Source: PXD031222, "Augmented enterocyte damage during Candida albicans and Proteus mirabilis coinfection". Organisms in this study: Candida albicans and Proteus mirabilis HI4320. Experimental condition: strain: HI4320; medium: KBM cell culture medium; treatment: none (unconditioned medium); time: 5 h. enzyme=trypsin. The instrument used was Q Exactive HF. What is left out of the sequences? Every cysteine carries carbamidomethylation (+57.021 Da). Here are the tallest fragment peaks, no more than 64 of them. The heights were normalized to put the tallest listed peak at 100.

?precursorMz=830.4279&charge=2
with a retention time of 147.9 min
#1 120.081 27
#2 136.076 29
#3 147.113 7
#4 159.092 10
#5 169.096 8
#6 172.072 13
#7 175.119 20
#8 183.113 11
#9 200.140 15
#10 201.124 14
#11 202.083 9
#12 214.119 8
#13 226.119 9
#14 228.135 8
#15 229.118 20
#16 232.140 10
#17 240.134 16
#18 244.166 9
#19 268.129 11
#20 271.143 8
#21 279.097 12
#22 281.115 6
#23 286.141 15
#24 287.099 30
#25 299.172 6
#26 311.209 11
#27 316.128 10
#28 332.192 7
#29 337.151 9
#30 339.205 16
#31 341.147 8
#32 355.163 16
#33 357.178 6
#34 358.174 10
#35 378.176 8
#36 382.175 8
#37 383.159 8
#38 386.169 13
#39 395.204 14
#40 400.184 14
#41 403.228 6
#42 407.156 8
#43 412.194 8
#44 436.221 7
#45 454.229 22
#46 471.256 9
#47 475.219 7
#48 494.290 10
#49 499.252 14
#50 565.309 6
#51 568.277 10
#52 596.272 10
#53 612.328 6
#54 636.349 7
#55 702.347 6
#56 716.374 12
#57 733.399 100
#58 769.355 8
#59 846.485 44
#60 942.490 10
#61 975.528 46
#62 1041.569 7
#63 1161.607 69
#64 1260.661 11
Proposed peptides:
1) LDGNVWELPAAVYGR | 99%
Modified residues: none
Molecular formula: C76H114N20O22
Monoisotopic mass: 1658.8417 Da
Error: -0.2 ppm
Explained intensity: 66%
Cleavages seen: 12 of 14
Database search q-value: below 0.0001
Source protein: Penicillin-binding protein 1B (mrcB, B4EUE0)
Measured neutral mass: 1658.841 Da
Labelled peaks: Y immonium = 136.076 | W immonium = 159.092 | int PA = 169.096 | int GN = 172.072 | y1 = 175.119 | a2 = 201.124 | int NV = 214.119 | b2 = 229.118 | y2 = 232.140 | int PAA = 240.134 | b3-H2O = 268.129 | int GNV = 271.143 | b3 = 286.141 | int DGN = 287.099 | int WE = 316.128 | int PAAV = 339.205 | y3-NH3 = 378.176 | b4-H2O = 382.175 | b4-NH3 = 383.159 | int DGNV = 386.169 | y3 = 395.204 | b4 = 400.184 | a5 = 471.256 | b5 = 499.252 | y5 = 565.309 | y6 = 636.349 | y13++ = 716.374 | y7 = 733.399 | y8 = 846.485 | y9 = 975.528 | y10 = 1161.607